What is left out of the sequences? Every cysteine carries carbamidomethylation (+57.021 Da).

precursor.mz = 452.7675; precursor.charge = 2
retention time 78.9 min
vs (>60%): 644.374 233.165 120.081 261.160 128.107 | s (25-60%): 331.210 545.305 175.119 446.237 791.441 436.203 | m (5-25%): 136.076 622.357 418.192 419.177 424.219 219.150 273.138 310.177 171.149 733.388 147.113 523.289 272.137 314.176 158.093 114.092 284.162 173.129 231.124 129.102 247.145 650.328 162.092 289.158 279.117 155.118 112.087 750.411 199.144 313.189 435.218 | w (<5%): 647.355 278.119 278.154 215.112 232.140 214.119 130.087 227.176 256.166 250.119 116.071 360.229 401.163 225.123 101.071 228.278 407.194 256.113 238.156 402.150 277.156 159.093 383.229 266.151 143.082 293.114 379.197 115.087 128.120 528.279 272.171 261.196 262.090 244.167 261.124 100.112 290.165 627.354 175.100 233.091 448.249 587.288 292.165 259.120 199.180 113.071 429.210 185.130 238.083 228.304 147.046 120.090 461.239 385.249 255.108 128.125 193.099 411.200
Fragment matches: immonium R-NH3 at 112.087, immonium F at 120.081, y1-NH3 at 158.093, int(VV-CO) at 171.149, y1 at 175.119, int(VV) at 199.144, y2-NH3 at 215.112, int(FV-CO) at 219.150, y2 at 232.140, a2 at 233.165, int(FV) at 247.145, b2 at 261.160, y6-NH3(2+) at 314.176, y3 at 331.210, b3 at 360.229, y4-NH3 at 429.210, y4 at 446.237, int(FVVD) at 461.239, y5-NH3 at 528.279, y5 at 545.305, y6 at 644.374, y7 at 791.441
Assignment: LFVVDVGR
ID confidence: 99%
Monoisotopic mass: 903.5178 Da | Intensity explained: 60% | Cleavages seen: 7 of 7 | Protein: Carboxylic ester hydrolase (Bmcce-7, E1CGA6) | Measured neutral mass: 903.520 Da | Residues the ladder does not order: none

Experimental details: The specimen is from Bombyx mori. Sample conditions: material: whole animal; time: pupa, day 3 post-pupation; stage: pupa. Digestion enzyme: trypsin. The instrument was Orbitrap Exploris 480, and the fragmentation method was HCD.